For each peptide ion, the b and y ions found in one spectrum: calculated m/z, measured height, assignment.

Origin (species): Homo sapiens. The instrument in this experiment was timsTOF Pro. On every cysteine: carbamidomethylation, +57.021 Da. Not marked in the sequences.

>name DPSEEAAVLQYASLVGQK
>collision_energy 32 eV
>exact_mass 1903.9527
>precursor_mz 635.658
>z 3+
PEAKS
332.193 (75) [y3]
431.261 (69) [y4]
544.345 (70) [y5]
558.204 (74) [b5]
629.241 (57) [b6]
631.377 (100) [y6]
700.278 (75) [b7]
702.414 (51) [y7]
799.347 (50) [b8]
865.478 (62) [y8]
912.431 (85) [b9]
993.536 (53) [y9]
1040.490 (72) [b10]

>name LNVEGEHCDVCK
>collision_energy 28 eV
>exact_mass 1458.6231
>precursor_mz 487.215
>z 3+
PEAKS
307.143 (65) [y2]
341.138 (47) [y5 2+]
406.212 (53) [y3]
470.203 (78) [b8 2+]
502.700 (58) [y8 2+]
521.239 (44) [y4]
567.221 (100) [y9 2+]
673.777 (63) [y11 2+]
681.269 (58) [y5]
818.328 (48) [y6]
947.371 (51) [y7]
1004.392 (49) [y8]
1133.435 (14) [y9]

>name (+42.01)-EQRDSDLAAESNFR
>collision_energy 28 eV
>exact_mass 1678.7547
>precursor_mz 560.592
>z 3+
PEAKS
397.693 (51) [y7 2+]
443.699 (51) [b7 2+]
454.235 (33) [y8 2+]
571.247 (49) [b4]
658.279 (33) [b5]
773.306 (44) [b6]
794.379 (100) [y7]
886.390 (21) [b7]
907.463 (23) [y8]

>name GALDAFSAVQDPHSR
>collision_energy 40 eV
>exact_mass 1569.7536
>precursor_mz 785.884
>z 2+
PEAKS
357.177 (32) [b4]
399.210 (50) [y3]
428.214 (41) [b5]
496.263 (71) [y4]
575.282 (44) [b6]
611.290 (45) [y5]
662.314 (31) [b7]
739.348 (100) [y6]
832.420 (31) [b9]
838.417 (52) [y7]
909.454 (35) [y8]
996.486 (67) [y9]
1143.554 (76) [y10]
1214.591 (26) [y11]
1329.618 (69) [y12]

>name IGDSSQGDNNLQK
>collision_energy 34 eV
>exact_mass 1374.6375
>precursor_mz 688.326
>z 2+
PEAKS
286.140 (74) [b3]
373.172 (41) [b4]
388.255 (38) [y3]
616.341 (100) [y5]
731.368 (31) [y6]
760.311 (40) [b8]
788.390 (54) [y7]
916.448 (20) [y8]
1003.480 (36) [y9]
1090.512 (21) [y10]
1205.539 (20) [y11]
1262.561 (15) [y12]

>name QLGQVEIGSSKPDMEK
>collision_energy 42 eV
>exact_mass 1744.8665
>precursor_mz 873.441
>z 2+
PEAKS
299.171 (76) [b3]
407.196 (100) [y3]
427.230 (59) [b4]
526.298 (79) [b5]
619.276 (42) [y5]
655.341 (70) [b6]
768.425 (99) [b7]
834.403 (64) [y7]
921.435 (57) [y8]
978.456 (76) [y9]
1091.540 (39) [y10]
1220.583 (54) [y11]
1319.651 (45) [y12]
1339.685 (33) [b13]

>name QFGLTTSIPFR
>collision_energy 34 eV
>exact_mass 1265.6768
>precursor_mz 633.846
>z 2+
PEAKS
333.156 (19) [b3]
419.240 (88) [y3]
532.324 (35) [y4]
619.356 (35) [y5]
648.335 (35) [b6]
720.404 (76) [y6]
821.452 (100) [y7]
934.536 (37) [y8]
991.557 (29) [y9]

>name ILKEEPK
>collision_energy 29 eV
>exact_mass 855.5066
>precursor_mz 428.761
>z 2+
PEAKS
244.166 (100) [y2]
373.208 (30) [y3]
484.313 (90) [b4]
502.251 (91) [y4]
613.356 (6) [b5]
630.346 (42) [y5]
743.430 (87) [y6]

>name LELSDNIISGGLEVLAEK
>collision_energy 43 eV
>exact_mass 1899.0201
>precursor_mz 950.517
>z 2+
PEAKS
460.277 (77) [y4]
558.277 (73) [b5]
672.320 (63) [b6]
785.404 (62) [b7]
915.515 (59) [y9]
1002.547 (100) [y10]
1115.631 (62) [y11]
1341.690 (62) [b13]

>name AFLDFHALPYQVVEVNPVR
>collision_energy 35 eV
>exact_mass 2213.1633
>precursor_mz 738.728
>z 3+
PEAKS
274.187 (27) [y2]
485.283 (78) [y4]
584.352 (40) [y5]
601.830 (58) [y10 2+]
652.327 (85) [b11 2+]
713.394 (62) [y6]
731.351 (48) [b6]
802.388 (15) [b7]
812.462 (100) [y7]
911.531 (57) [y8]
915.472 (76) [b8]
1175.588 (82) [b10]
1483.827 (48) [y13]

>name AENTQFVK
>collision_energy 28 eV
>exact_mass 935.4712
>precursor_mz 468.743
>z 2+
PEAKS
315.130 (38) [b3]
393.250 (55) [y3]
521.308 (42) [y4]
622.356 (86) [y5]
736.399 (100) [y6]
865.441 (36) [y7]

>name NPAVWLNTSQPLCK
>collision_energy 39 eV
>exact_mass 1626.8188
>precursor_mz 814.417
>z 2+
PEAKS
212.103 (41) [b2]
283.140 (56) [b3]
382.208 (100) [b4]
517.280 (42) [y4]
568.288 (42) [b5]
681.372 (45) [b6]
732.371 (48) [y6]
833.419 (12) [y7]
947.461 (39) [y8]
983.495 (40) [b9]
1060.546 (14) [y9]
1111.553 (20) [b10]
1246.625 (28) [y10]
1345.693 (60) [y11]
1416.730 (10) [y12]

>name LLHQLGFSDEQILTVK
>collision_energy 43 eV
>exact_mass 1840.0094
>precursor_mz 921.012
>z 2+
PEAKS
347.229 (80) [y3]
364.234 (8) [b3]
460.313 (54) [y4]
492.293 (54) [b4]
573.397 (54) [y5]
605.377 (100) [b5]
662.398 (47) [b6]
809.467 (32) [b7]
830.498 (41) [y7]
945.525 (40) [y8]
1032.557 (28) [y9]
1179.626 (28) [y10]
1236.647 (62) [y11]
1268.627 (39) [b11]
1349.731 (13) [y12]
1477.790 (30) [y13]